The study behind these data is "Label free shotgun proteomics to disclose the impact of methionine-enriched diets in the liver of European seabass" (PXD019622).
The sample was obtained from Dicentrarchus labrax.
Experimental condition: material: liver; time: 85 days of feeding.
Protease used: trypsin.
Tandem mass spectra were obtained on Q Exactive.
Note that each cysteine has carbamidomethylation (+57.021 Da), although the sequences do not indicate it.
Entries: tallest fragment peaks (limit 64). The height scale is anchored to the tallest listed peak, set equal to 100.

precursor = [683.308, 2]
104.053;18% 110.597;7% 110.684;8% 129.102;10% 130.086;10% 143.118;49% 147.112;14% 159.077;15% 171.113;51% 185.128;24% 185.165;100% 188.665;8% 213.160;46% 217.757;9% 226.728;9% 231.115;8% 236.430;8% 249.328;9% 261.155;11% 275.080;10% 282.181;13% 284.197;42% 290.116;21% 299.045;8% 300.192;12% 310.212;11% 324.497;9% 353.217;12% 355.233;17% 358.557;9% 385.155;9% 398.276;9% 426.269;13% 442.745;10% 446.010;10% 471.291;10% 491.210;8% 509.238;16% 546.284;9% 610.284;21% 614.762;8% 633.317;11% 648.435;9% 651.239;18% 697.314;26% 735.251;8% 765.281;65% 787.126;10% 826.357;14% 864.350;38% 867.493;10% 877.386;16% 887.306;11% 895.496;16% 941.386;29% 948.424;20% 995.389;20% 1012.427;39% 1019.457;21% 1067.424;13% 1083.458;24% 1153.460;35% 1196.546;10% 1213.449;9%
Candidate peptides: {"VLSAMVNCNDDK": "99%"}
Modified residues: only the fixed ones
Backbone bonds with an ion: 8 of 11
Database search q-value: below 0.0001
Neutral mass: 1364.601 Da
Peak annotations:
104.05	immonium M
129.10	y1-H2O
130.09	y1-NH3
147.11	y1
185.17	a2
213.16	b2
282.18	b3-H2O
290.12	SAM internal
300.19	b3
353.22	b4-H2O
491.21	y4
651.24	y5
765.28	y6
864.35	y7
995.39	y8
1153.46	y10